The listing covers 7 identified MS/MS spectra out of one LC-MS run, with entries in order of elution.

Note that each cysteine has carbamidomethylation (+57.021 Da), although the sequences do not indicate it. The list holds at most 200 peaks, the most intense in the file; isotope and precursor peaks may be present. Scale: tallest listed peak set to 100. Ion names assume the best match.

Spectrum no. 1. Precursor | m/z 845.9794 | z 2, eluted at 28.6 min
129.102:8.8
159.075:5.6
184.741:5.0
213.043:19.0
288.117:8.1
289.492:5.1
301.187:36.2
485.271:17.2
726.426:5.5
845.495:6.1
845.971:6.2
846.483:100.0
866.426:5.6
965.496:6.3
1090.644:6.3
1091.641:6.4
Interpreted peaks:
y3 +PGK 301.187
y5 +PS 485.271
y10 1090.644
b2 +SA 159.075
b3 +E 288.117
b8 866.426
b9 +V 965.496
y1-H2O 129.102
p++ 845.971
y10 13C 1091.641
Ranked matches: {"SAELTVHQVLKPSPGK": 0.90}
Error: +1.7 ppm
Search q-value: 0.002
Stretches of unproven order: S1-A2, L4-V6, H7-Q8, L10-K11, P12-S13, P14-K16

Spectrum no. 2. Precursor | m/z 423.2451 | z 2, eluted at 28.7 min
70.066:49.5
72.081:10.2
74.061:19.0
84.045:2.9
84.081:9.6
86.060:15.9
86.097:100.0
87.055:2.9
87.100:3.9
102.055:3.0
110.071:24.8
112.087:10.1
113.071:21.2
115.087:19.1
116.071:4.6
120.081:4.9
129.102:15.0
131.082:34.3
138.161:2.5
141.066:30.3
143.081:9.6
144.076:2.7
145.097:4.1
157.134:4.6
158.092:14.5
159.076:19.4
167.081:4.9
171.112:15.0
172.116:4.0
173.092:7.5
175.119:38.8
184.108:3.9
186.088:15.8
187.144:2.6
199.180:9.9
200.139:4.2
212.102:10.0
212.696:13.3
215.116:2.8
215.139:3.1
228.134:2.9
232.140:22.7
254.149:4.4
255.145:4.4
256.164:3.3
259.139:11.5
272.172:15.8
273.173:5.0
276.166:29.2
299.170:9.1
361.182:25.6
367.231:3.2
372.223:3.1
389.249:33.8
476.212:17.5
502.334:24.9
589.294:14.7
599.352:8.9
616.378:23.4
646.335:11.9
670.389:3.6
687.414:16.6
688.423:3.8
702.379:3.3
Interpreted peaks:
y1 +R 175.119
y2 +T 276.166
y3 +L 389.249
y4 +L 502.334
y5 +N 616.378
y6 +A 687.414
b2 +GT 159.076
y1-NH3 158.092
y2-NH3 259.139
y3-NH3 372.223
y5-NH3 599.352
y6-NH3 670.389
b2-H2O 141.066
b3-H2O 212.102
a2 131.082
internal-TA-CO 145.097
internal-TA 173.092
internal-AN 186.088
internal-LT-CO 187.144
internal-NL-CO 200.139
internal-LT 215.139
internal-NL 228.134
internal-ANL 299.170
imm(T) 74.061
imm(L/I) 86.097
imm(N) 87.055
imm(R-NH3) 112.087
imm(L/I) 13C 87.100
y6 13C 688.423
Ranked matches: {"GTANLLTR": 0.99}
Error: -1.2 ppm
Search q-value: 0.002
Stretches of unproven order: G1-T2

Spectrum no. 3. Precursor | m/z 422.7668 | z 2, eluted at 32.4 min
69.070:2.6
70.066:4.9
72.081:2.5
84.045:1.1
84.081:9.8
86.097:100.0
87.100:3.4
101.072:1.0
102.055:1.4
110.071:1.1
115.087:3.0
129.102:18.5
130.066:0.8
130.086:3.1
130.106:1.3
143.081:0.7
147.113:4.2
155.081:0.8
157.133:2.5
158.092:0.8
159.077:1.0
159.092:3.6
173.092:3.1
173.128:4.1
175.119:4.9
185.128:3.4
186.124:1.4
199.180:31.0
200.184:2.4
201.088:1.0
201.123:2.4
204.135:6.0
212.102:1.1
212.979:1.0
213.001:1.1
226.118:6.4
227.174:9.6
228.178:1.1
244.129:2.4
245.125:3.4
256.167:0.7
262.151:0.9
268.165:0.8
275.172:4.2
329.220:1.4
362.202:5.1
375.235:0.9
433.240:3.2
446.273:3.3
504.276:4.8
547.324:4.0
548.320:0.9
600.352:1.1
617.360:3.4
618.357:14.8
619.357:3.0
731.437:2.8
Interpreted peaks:
y1 +R 175.119
y2 +S 262.151
y3 +I 375.235
y4 +A 446.273
y5 +T 547.324
y6 +A 618.357
y7 +L 731.437
b2 +IL 227.174
y1-NH3 158.092
y2-NH3 245.125
y6-H2O 600.352
a2 199.180
internal-AT-H2O 155.081
internal-LA-CO 157.133
internal-AT 173.092
internal-IS-CO 173.128
internal-LA 185.128
internal-IS 201.123
internal-ATA-H2O 226.118
internal-ATA 244.129
imm(L/I) 86.097
imm(L/I) 13C 87.100
a2 13C 200.184
b2 13C 228.178
y6 13C 619.357
Ranked matches: {"ILATAISR": 0.98}
Error: +1.5 ppm
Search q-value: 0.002
Stretches of unproven order: none

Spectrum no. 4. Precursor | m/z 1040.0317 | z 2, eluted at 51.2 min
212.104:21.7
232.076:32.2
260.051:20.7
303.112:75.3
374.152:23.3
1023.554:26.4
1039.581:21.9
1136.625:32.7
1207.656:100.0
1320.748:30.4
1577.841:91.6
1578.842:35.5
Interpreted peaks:
y9 1023.554
y10 +L 1136.625
y11 +A 1207.656
y12 +I 1320.748
y15 +GAE 1577.841
b2 +AC 232.076
b3 +A 303.112
b4 +A 374.152
y15 13C 1578.842
Ranked matches: {"ACAAQGAEIALTYQGDALKK": 0.90}
Error: +1.1 ppm
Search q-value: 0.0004
Stretches of unproven order: A1-C2, G6-E8, T12-K20

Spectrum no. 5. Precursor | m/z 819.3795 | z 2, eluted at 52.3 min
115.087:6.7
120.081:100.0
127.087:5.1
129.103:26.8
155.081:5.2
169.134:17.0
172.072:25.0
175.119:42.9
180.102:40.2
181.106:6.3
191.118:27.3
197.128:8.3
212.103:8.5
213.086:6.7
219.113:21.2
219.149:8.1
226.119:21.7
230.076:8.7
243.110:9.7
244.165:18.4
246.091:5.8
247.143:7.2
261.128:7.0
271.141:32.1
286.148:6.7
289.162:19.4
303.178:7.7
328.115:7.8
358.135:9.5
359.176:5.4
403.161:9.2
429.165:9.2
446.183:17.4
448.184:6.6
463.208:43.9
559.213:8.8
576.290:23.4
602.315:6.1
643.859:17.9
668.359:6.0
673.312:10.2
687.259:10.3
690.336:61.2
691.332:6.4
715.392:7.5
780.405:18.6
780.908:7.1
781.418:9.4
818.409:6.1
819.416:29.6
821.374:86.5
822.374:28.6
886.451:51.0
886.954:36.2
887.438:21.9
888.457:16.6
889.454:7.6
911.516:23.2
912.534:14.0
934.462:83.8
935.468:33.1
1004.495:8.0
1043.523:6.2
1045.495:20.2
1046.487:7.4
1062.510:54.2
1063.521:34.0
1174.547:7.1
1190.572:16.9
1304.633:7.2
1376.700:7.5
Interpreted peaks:
y1 +R 175.119
y2 +Q 303.178
y3 +C 463.208
y4 +I 576.290
y5 +N 690.336
y6 +M 821.374
y7 +L 934.462
y8 +Q 1062.510
y9 +Q 1190.572
y10 +N 1304.633
b2 +FA 219.113
b4 +DN 448.184
y2-NH3 286.148
y3-NH3 446.183
y5-NH3 673.312
y8-NH3 1045.495
b5-NH3 559.213
a2 191.118
internal-DN 230.076
internal-NQ 243.110
internal-MN 246.091
internal-DNQ 358.135
internal-LMN 359.176
imm(F) 120.081
y6 13C 822.374
y7 13C 935.468
y8 13C 1063.521
Ranked matches: {"FADNQQLMNICQR": 0.99}
Error: -0.3 ppm
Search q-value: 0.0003
Stretches of unproven order: F1-A2

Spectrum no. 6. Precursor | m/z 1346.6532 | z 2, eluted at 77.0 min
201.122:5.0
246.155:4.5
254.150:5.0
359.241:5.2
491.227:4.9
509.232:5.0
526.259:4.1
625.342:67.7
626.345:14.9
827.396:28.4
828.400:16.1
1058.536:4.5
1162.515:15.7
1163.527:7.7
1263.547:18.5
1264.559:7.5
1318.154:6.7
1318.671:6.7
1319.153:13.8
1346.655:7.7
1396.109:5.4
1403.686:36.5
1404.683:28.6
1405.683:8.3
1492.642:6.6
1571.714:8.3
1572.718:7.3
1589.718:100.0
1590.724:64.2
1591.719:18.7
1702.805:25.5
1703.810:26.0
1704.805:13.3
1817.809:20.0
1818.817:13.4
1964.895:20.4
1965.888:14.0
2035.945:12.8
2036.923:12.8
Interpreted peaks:
y2 +AR 246.155
y3 +L 359.241
y5 +HE 625.342
y7 +SD 827.396
y10 +GYD 1162.515
y11 +T 1263.547
y13 +TQ 1492.642
y14 +P 1589.718
y15 +L 1702.805
y16 +D 1817.809
y17 +F 1964.895
y18 +A 2035.945
y24++ 1318.154
y14-H2O 1571.714
b6-H2O 526.259
internal-LS 201.122
y5 13C 626.345
y7 13C 828.400
y10 13C 1163.527
y11 13C 1264.559
y14-H2O 13C 1572.718
y14 13C 1590.724
y14 13C2 1591.719
y15 13C 1703.810
y15 13C2 1704.805
y16 13C 1818.817
y17 13C 1965.888
Ranked matches: {"GQTGLSIAFDLPTQTGYDSDHELAR": 0.99}
Error: +5.3 ppm
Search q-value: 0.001
Stretches of unproven order: Q2-I7, T13-Q14, G16-D18, S19-D20, H21-E22, A24-R25

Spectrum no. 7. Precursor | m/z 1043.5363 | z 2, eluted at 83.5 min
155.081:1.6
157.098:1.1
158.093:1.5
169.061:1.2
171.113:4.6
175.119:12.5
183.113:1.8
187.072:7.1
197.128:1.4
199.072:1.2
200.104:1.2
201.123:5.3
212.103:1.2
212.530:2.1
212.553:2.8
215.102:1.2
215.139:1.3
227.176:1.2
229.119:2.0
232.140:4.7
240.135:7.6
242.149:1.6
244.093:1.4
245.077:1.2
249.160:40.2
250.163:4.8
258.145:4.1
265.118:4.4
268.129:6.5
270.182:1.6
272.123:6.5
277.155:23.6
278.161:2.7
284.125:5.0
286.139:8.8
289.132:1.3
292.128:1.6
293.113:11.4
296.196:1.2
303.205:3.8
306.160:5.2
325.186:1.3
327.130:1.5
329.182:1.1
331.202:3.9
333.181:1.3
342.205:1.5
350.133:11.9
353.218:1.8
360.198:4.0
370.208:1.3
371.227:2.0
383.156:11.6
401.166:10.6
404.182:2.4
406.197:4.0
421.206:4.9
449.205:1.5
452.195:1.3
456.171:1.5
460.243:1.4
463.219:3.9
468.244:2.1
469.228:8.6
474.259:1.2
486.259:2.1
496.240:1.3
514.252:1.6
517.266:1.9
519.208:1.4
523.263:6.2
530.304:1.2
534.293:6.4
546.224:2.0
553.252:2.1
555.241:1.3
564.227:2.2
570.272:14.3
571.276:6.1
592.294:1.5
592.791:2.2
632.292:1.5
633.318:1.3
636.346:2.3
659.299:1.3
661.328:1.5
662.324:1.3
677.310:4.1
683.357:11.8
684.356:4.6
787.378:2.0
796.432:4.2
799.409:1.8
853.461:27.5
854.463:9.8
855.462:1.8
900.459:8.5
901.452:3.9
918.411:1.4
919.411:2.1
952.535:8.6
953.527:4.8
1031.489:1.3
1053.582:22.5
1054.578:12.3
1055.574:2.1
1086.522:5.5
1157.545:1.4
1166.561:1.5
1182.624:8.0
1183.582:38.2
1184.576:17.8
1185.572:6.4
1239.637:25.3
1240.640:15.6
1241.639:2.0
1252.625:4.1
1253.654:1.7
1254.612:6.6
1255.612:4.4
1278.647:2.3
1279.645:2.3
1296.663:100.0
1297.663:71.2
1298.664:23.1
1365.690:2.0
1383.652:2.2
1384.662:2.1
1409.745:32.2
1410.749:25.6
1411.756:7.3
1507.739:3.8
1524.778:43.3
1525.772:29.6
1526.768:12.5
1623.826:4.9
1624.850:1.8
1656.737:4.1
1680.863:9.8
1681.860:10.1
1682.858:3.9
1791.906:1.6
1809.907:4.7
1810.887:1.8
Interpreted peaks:
y1 +R 175.119
y2 +M 306.160
y3 +Y 469.228
y4 +T 570.272
y5 +I 683.357
y6 +L 796.432
y7 +G 853.461
y8 +V 952.535
y9 +T 1053.582
y10 +E 1182.624
y11 +G 1239.637
y12 +G 1296.663
y13 +I 1409.745
y14 +D 1524.778
y15 +V 1623.826
y16 +G 1680.863
y17 +E 1809.907
b2 +LY 277.155
b3 +E 406.197
b4 +G 463.219
b6 +VD 677.310
y1-NH3 158.093
y2-NH3 289.132
y3-NH3 452.195
y4-NH3 553.252
y12-H2O 1278.647
y14-NH3 1507.739
y17-H2O 1791.906
b6-H2O 659.299
a2 249.160
internal-GV 157.098
internal-EG-H2O 169.061
internal-IG 171.113
internal-TV-H2O 183.113
internal-EG 187.072
internal-IT-H2O 197.128
internal-TV 201.123
internal-VD 215.102
internal-IT 215.139
internal-LI 227.176
internal-DI 229.119
internal-TVG-H2O 240.135
internal-GGE 244.093
internal-TVG 258.145
internal-TY 265.118
internal-EGV-H2O 268.129
internal-VGL 270.182
internal-GVD 272.123
internal-EGV 286.139
internal-YE 293.113
internal-YEG 350.133
internal-TVGL 371.227
internal-EGVD 401.166
internal-YEGV 449.205
a2 13C 250.163
b2 13C 278.161
y4 13C 571.276
y5 13C 684.356
y7 13C 854.463
y7 13C2 855.462
y9 13C 1054.578
y9 13C2 1055.574
y11 13C 1240.640
y11 13C2 1241.639
y12-H2O 13C 1279.645
y12 13C 1297.663
y12 13C2 1298.664
y13 13C 1410.749
y13 13C2 1411.756
y14 13C 1525.772
y14 13C2 1526.768
y16 13C 1681.860
y16 13C2 1682.858
Ranked matches: {"LYEGVDIGGETVGLITYMR": 0.90}
Error: +6.1 ppm
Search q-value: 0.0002
Stretches of unproven order: L1-Y2

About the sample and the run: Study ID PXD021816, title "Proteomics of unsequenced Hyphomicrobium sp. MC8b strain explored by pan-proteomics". Sample origin: Hyphomicrobium sp. MC8b. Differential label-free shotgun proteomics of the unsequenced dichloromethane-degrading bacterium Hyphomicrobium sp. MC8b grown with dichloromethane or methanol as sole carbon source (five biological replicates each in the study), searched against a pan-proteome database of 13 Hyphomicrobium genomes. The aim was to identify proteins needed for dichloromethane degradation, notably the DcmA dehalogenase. The sample: strain: MC8b; material: cells; medium: mineral minimal medium; time: exponential phase; genome: PRJEB40967. Enzyme used for proteolysis: trypsin. Mass spectrometer: Q Exactive HF.